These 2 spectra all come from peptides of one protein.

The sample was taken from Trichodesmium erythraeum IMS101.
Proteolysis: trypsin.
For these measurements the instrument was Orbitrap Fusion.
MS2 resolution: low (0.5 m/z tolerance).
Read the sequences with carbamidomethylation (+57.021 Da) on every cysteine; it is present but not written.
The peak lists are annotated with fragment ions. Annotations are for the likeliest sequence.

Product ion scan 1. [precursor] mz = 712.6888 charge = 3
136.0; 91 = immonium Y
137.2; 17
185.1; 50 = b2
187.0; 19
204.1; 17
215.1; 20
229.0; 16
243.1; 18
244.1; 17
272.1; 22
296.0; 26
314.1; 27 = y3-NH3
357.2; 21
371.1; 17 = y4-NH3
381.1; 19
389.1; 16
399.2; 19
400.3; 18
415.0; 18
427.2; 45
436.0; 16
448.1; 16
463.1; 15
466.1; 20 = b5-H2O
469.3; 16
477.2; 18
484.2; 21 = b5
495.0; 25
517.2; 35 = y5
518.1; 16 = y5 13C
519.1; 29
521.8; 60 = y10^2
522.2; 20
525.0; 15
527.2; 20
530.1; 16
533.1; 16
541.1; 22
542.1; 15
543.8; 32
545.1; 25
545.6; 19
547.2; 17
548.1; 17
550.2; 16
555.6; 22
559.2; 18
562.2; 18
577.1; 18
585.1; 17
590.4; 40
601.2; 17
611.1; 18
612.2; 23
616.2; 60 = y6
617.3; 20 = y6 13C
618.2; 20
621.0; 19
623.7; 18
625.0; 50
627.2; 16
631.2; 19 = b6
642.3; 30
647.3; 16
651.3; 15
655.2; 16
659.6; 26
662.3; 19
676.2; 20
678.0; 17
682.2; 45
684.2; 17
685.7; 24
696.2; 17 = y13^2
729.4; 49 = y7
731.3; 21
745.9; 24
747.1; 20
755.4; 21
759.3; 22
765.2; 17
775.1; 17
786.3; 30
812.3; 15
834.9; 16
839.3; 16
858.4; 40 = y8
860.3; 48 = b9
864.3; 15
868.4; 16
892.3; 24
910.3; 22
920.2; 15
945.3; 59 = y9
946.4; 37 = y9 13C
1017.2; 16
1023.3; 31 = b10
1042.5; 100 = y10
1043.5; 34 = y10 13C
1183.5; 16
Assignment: IAIDAM[Oxidation]GGDYAPSEIVEGAIK (99%)

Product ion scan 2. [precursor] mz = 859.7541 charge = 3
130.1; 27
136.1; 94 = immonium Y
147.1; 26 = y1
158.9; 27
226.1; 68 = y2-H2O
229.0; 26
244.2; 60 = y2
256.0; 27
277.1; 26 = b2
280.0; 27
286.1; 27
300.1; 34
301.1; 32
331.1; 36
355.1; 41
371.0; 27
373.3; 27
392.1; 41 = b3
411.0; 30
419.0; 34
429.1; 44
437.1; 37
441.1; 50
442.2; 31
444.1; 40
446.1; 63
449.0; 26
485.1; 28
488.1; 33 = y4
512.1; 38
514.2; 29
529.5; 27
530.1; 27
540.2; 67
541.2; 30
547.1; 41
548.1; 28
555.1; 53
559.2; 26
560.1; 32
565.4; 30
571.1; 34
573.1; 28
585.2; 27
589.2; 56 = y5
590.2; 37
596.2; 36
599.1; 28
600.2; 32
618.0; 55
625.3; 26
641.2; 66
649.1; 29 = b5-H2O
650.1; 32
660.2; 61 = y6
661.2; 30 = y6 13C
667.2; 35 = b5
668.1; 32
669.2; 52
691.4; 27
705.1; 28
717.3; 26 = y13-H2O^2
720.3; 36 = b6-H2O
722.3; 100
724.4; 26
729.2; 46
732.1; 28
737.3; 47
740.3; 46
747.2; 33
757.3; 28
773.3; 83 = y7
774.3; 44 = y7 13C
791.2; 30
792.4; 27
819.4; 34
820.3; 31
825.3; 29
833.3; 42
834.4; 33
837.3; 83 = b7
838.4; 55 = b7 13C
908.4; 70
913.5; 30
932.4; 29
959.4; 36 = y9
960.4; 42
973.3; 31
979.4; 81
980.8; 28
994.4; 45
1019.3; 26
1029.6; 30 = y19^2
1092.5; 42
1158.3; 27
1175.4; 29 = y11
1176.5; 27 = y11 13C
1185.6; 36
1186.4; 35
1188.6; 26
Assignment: YLDQFAVMGTIYSESVLATDEPK (99%)

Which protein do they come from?
Phosphate acyltransferase (plsX, Q114K1).

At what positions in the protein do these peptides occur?
IAIDAMGGDYAPSEIVEGAIK (8-28), YLDQFAVMGTIYSESVLATDEPK (157-179).

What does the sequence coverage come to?
44 of its 340 residues (13%).